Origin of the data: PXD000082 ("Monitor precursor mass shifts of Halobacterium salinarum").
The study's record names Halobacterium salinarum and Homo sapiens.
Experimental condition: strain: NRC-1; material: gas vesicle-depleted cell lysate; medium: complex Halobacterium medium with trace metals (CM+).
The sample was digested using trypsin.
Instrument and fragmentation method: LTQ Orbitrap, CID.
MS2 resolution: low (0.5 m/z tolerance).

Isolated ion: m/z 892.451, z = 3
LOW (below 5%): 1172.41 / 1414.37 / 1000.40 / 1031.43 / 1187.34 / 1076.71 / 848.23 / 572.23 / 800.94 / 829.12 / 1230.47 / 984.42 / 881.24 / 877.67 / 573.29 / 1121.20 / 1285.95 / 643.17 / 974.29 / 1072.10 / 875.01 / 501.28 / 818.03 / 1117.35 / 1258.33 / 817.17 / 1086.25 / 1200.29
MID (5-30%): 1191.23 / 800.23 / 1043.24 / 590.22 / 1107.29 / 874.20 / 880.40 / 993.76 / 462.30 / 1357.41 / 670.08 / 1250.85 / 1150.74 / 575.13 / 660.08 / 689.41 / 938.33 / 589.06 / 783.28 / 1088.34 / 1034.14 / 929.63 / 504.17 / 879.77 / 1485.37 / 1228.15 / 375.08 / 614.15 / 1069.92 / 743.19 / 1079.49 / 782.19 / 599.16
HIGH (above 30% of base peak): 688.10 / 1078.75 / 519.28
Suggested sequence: TNVLDASVVTDLDAASEADVVAGSVTR
Conf.: very high
Mods: none
Calculated mass: 2674.3297 Da
Explained intensity: 35%
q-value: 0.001
Protein: Thermosome subunit beta (thsB, Q9HNI0)
Observed mass: 2674.331 Da
What each peak is:
- 375.08: y3
- 462.30: y4
- 501.28: y5-H2O
- 519.28: y5
- 572.23: y6-H2O
- 590.22: y6
- 689.41: y7
- 783.28: b8-NH3
- 880.40: y18-NH3++ or y18-H2O++
- 938.33: y19++
- 993.76: b20++
- 1000.40: b10
- 1031.43: y21++
- 1078.75: b22++
- 1107.29: b23++